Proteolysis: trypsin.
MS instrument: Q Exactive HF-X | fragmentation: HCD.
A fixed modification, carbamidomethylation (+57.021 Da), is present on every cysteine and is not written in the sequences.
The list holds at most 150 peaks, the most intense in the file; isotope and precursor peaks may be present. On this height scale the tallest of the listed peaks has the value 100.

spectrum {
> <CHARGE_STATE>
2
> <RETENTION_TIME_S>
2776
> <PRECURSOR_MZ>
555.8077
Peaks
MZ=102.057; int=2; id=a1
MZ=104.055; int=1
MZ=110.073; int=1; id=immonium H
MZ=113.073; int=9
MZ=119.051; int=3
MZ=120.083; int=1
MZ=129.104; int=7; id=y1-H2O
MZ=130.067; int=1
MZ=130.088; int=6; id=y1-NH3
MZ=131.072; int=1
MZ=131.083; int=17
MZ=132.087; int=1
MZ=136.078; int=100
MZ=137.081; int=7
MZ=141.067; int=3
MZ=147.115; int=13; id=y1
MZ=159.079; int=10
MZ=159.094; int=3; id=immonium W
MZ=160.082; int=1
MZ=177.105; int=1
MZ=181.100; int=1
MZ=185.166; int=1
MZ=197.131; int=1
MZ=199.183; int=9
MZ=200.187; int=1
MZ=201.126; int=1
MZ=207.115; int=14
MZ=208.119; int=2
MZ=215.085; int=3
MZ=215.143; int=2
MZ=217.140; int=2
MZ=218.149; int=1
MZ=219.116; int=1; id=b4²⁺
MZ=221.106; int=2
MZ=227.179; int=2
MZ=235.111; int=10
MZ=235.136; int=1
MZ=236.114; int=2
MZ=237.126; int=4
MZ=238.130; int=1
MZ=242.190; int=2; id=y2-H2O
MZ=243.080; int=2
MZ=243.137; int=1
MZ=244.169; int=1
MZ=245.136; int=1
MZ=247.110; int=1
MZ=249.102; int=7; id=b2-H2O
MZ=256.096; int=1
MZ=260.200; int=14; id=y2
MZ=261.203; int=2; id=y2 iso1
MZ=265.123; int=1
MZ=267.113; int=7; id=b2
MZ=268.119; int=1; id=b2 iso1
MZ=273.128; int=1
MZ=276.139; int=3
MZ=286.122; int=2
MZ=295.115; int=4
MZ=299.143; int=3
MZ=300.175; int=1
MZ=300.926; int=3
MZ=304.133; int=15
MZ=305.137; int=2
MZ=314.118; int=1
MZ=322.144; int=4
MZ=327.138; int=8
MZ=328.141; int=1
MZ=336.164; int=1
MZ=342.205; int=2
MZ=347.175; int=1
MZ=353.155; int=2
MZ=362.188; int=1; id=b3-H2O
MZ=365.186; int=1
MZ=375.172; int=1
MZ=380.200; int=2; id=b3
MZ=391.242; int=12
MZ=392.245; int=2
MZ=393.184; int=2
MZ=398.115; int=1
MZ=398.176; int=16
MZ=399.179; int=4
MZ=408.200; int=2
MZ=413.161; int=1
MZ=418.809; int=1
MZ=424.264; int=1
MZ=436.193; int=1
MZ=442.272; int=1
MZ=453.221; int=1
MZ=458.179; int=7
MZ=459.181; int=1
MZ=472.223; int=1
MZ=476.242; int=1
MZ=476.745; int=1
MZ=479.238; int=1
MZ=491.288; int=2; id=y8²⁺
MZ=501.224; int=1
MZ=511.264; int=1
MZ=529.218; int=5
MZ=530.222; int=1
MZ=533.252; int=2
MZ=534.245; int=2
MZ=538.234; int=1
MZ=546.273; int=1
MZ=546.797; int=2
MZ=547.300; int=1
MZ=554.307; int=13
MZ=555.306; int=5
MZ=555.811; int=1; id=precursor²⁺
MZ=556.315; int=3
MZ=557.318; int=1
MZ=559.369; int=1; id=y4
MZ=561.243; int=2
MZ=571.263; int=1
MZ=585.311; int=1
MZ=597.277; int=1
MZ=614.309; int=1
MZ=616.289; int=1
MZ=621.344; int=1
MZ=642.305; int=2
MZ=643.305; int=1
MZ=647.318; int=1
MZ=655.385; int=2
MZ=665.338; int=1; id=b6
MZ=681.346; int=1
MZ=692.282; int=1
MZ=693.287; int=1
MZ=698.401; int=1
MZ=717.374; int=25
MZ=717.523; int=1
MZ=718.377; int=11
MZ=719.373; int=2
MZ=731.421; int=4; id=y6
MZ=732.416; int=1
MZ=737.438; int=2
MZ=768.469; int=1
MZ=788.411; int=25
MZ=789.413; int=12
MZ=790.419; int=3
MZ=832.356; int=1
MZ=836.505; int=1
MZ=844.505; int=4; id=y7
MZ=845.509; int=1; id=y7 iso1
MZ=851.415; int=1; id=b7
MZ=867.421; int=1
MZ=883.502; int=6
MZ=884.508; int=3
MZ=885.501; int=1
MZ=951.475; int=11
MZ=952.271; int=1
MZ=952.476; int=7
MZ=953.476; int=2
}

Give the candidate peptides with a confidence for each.
1. EHIGDLWIK | 0.99
Probably co-isolated: GTYAYYMLK [z=2] - 159.08 = b2 | 322.14 = b3 | 391.24 = y3 | 393.18 = b4 | 554.31 = y4 | 717.37 = y5 | 788.41 = y6 | 951.48 = y7